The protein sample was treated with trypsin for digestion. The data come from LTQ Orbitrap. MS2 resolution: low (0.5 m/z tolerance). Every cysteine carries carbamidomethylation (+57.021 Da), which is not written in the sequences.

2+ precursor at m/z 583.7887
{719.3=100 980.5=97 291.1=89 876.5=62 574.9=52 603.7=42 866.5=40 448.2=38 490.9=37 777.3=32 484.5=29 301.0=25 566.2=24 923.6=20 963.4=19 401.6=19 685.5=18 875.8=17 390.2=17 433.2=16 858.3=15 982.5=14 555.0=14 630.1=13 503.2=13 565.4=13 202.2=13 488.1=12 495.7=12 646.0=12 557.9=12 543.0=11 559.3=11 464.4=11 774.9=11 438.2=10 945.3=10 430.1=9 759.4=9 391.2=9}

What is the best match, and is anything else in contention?
DAGGFESLVSGK
Confidence: 0.99

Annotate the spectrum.
mz,ion
291.1,y3
301.0,b4
390.2,y4
430.1,b5-H2O
448.2,b5
490.9,y10++
503.2,y5
574.9,parent-H2O++
719.3,y7
759.4,b8-H2O
777.3,b8
866.5,y8
876.5,b9
923.6,y9
963.4,b10
980.5,y10

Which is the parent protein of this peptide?
Os04g0665800 protein (Os04g0665800, Q84P62), residues 77 to 88 (other genes whose proteins hold it: 1).

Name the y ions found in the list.
y3, y4, y5, y7, y8, y9 and y10.